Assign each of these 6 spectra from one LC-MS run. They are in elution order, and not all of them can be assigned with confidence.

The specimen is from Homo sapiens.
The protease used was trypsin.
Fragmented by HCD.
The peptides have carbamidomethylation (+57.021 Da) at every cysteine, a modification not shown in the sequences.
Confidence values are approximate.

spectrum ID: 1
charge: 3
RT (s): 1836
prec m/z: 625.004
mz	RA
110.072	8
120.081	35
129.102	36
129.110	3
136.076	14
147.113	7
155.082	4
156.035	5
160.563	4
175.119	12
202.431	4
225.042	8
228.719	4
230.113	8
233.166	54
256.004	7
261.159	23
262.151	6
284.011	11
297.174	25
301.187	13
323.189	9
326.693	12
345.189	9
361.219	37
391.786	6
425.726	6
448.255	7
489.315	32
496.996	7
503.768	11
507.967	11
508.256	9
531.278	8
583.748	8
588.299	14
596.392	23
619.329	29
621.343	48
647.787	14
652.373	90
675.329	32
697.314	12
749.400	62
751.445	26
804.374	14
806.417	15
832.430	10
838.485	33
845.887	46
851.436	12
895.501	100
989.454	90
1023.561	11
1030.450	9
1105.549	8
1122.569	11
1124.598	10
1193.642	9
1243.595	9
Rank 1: STRYLQTQGSVYKVSR
Confidence: 0.99
Modified residues: none; Backbone bonds with an ion: 13 of 15; Precursor neutral mass: 1871.990 Da
Assignments: 136.076 = imm. Y; 175.119 = y1; 230.113 = internal QT; 262.151 = y2; 326.693 = y5²⁺; 345.189 = b3; 361.219 = y3; 425.726 = b7²⁺; 448.255 = y8²⁺; 489.315 = y4; 503.768 = y9-NH3²⁺; 508.256 = b4; 619.329 = parent-NH3³⁺; 621.343 = b5; 652.373 = y5; 749.400 = b6; 751.445 = y6; 806.417 = b14²⁺; 832.430 = b7-H2O; 838.485 = y7; 895.501 = y8; 1023.561 = y9; 1122.569 = b10; 1124.598 = y10

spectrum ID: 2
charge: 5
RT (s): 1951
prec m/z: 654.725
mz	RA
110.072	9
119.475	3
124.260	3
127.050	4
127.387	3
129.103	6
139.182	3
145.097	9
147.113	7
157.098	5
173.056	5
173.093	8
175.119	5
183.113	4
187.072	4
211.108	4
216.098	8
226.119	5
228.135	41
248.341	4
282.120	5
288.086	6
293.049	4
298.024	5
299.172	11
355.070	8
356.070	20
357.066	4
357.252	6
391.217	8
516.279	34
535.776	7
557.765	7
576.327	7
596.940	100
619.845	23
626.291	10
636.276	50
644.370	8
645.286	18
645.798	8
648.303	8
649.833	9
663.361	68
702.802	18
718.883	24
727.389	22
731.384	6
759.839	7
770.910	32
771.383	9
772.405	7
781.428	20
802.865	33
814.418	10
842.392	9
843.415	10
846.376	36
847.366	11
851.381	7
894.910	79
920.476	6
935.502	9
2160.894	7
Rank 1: LNAPQHPPVDVEDGDGSSQSSSALVHKPSANK selected as M+1
Confidence: 0.90
Modified residues: none; Backbone bonds with an ion: 12 of 31; Precursor neutral mass: 3268.589 Da (M+1 peak)
Assignments: 110.072 = imm. H; 129.103 = y1-H2O; 147.113 = y1; 211.108 = b2-NH3; 228.135 = b2; 299.172 = b3; 391.217 = y7²⁺; 516.279 = y5; 576.327 = y11²⁺; 619.845 = y12²⁺; 644.370 = y6; 663.361 = y13²⁺; 718.883 = y14-NH3²⁺; 727.389 = y14²⁺; 770.910 = y15²⁺; 781.428 = y7; 814.418 = y16²⁺

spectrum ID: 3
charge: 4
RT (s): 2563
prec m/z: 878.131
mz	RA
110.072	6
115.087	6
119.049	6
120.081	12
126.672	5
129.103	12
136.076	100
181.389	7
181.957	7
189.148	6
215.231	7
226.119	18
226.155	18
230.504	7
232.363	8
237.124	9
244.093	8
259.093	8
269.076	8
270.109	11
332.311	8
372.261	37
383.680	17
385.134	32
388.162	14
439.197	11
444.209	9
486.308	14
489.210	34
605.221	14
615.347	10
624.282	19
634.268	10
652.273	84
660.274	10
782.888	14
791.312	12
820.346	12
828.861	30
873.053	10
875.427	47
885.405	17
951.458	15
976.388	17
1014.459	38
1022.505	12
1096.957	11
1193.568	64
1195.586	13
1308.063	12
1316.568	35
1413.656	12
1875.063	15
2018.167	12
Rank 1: YTSHYPQPGDDGYEEINEGYGNFMEENPKK selected as M+1
Confidence: 0.90
Modified residues: none; Backbone bonds with an ion: 13 of 29; Precursor neutral mass: 3508.495 Da (M+1 peak)
Assignments: 110.072 = imm. H; 120.081 = imm. F; 129.103 = y1-H2O; 136.076 = imm. Y; 226.119 = internal PQ; 226.155 = internal PK; 237.124 = a2; 244.093 = internal NE; 259.093 = internal EE; 270.109 = internal PGD; 372.261 = y3; 385.134 = internal PGDD; 388.162 = internal SHY; 439.197 = b7²⁺; 486.308 = y4; 489.210 = b4; 605.221 = internal PGDDGY; 615.347 = y5; 624.282 = a5; 634.268 = b5-H2O; 652.273 = b5; 820.346 = y14-NH3²⁺; 828.861 = y14²⁺; 875.427 = y7; 885.405 = y15²⁺; 1014.459 = y17²⁺; 1022.505 = y8; 1193.568 = y10; 1308.063 = y23-NH3²⁺; 1316.568 = y23²⁺; 1413.656 = y12

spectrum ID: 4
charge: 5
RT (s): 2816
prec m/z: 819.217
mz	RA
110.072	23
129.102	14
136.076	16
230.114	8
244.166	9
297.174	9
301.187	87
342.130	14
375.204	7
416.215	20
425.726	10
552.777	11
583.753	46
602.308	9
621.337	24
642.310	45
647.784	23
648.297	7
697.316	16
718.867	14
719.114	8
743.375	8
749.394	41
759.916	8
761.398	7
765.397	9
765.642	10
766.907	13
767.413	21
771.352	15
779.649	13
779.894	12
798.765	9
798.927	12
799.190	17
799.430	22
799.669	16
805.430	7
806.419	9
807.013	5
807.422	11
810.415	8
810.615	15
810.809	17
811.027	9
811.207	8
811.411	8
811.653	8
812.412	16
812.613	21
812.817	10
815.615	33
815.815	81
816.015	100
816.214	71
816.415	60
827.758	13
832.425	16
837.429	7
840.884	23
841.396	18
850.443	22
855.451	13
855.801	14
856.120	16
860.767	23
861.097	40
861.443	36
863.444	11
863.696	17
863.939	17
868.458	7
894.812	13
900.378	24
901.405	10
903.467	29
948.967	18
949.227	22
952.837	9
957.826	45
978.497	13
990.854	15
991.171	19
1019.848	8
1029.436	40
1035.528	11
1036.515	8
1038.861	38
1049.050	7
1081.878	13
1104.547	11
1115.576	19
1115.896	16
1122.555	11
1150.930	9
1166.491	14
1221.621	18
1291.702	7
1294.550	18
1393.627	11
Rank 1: STRYLQTQGSVYKVSRLETTISTVVGAHEEEPEDGPK
Confidence: 0.99
Modified residues: none; Backbone bonds with an ion: 21 of 36; Precursor neutral mass: 4091.049 Da
Assignments: 110.072 = imm. H; 129.102 = y1-H2O; 136.076 = imm. Y; 230.114 = internal QT; 244.166 = y2; 301.187 = y3; 342.130 = internal PED; 375.204 = b6²⁺; 416.215 = y4; 425.726 = b7²⁺; 552.777 = b10-H2O²⁺; 583.753 = y10²⁺; 602.308 = b11-H2O²⁺; 621.337 = b5; 642.310 = y6; 647.784 = y12²⁺; 697.316 = y13²⁺; 749.394 = b6; 771.352 = y7; 806.419 = b14²⁺; 815.615 = parent-H2O⁵⁺; 815.815 = parent-NH3⁵⁺; 816.015 = parent-NH3⁵⁺ M+1; 816.214 = parent-NH3⁵⁺ M+2; 816.415 = parent-NH3⁵⁺ M+3; 832.425 = b7-H2O; 840.884 = y16²⁺; 850.443 = b7; 860.767 = y24³⁺; 861.097 = y24³⁺ M+1; 903.467 = y25³⁺; 957.826 = y26³⁺; 978.497 = b8; 990.854 = y27³⁺; 1019.848 = y28³⁺; 1029.436 = y9; 1035.528 = b9; 1038.861 = y29³⁺; 1049.050 = b18²⁺; 1104.547 = b10-H2O; 1122.555 = b10; 1150.930 = b31³⁺; 1166.491 = y10; 1221.621 = b11; 1291.702 = b23-H2O²⁺; 1294.550 = y12; 1393.627 = y13

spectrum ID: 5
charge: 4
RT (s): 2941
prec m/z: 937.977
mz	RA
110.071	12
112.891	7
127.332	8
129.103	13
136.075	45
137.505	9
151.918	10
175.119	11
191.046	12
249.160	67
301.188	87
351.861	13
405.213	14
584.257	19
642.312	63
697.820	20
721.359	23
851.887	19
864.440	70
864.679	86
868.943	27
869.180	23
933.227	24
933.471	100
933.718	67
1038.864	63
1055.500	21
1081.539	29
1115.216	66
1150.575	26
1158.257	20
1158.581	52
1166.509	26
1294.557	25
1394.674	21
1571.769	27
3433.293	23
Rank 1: YLQTQGSVYKVSRLETTISTVVGAHEEEPEDGPK selected as M+1
Confidence: 0.60
Precursor neutral mass: 3747.879 Da (M+1 peak)
Assignments: 110.071 = imm. H; 129.103 = y1-H2O; 136.075 = imm. Y; 249.160 = a2; 301.188 = y3; 405.213 = b3; 642.312 = y6; 933.227 = parent-H2O⁴⁺; 933.471 = parent-NH3⁴⁺; 933.718 = parent-NH3⁴⁺ M+1; 1038.864 = y29³⁺; 1081.539 = y30³⁺; 1115.216 = y31³⁺; 1150.575 = b10-H2O; 1166.509 = y10; 1294.557 = y12

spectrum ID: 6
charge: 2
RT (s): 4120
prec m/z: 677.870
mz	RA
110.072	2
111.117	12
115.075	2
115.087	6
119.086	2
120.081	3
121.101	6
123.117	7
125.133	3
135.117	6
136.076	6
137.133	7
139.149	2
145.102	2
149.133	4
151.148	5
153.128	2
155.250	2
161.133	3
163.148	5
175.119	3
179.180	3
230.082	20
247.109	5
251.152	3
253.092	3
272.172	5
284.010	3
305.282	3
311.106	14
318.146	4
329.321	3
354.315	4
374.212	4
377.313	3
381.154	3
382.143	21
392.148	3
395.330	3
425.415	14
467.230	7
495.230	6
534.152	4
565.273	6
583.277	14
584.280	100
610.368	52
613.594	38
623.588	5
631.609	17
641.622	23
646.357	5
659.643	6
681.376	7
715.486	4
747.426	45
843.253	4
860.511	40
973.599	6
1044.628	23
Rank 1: YM[+15.9949]AIIHPLQPR
Confidence: 0.99
Modified residues: oxidation on M2; Backbone bonds with an ion: 7 of 10; Precursor neutral mass: 1353.725 Da
Assignments: 110.072 = imm. H; 136.076 = imm. Y; 175.119 = y1; 247.109 = b2-CH4SO; 272.172 = y2; 311.106 = b2; 318.146 = b3-CH4SO; 374.212 = y6²⁺; 382.143 = b3; 467.230 = a4; 495.230 = b4; 610.368 = y5; 681.376 = b6-CH4SO; 747.426 = y6; 860.511 = y7; 973.599 = y8; 1044.628 = y9